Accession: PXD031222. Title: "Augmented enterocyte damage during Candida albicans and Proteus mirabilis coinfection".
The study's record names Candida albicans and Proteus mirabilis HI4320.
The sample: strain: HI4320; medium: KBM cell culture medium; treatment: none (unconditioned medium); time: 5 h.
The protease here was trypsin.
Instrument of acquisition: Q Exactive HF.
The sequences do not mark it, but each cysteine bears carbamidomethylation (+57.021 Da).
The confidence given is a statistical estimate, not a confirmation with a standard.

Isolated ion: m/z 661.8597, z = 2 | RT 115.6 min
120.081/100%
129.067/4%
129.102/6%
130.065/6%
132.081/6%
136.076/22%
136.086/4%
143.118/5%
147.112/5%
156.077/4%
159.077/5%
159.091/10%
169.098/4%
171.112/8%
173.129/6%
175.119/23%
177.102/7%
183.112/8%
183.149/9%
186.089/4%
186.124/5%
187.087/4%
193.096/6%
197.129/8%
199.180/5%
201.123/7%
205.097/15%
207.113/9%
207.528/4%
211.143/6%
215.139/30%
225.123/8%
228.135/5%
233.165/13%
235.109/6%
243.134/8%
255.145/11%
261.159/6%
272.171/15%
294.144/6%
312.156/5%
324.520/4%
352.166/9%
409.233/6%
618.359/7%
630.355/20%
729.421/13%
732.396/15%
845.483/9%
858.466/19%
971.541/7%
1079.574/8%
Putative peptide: FGFIEVGTVTPR
How sure: 99%
Also possible: n/a
Mods: none
Chemical formula: C62H95N15O17
Calculated mass: 1321.7030 Da
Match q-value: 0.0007
Protein match: Dihydroorotate dehydrogenase (quinone) (pyrD, B4EVC3)
Residues: 79-90
Species: Proteus mirabilis
Observed mass: 1321.705 Da
Specificity: one end was not made by the enzyme
Residues the ladder does not order: F1-G2, G7-T10
Fragment assignments: 175.119 is y1; 272.171 is y2; 630.355 is y6; 729.421 is y7; 858.466 is y8; 971.541 is y9; 205.097 is b2; 352.166 is b3; 255.145 is y2-NH3; 187.087 is b2-H2O; 177.102 is a2; 159.077 is internal-GT; 173.129 is internal-TV-CO; 183.112 is internal-TV-H2O; 201.123 is internal-TV; 215.139 is internal-IE-CO; 225.123 is internal-IE-H2O; 233.165 is internal-FI-CO; 243.134 is internal-IE; 261.159 is internal-FI; 120.081 is imm. F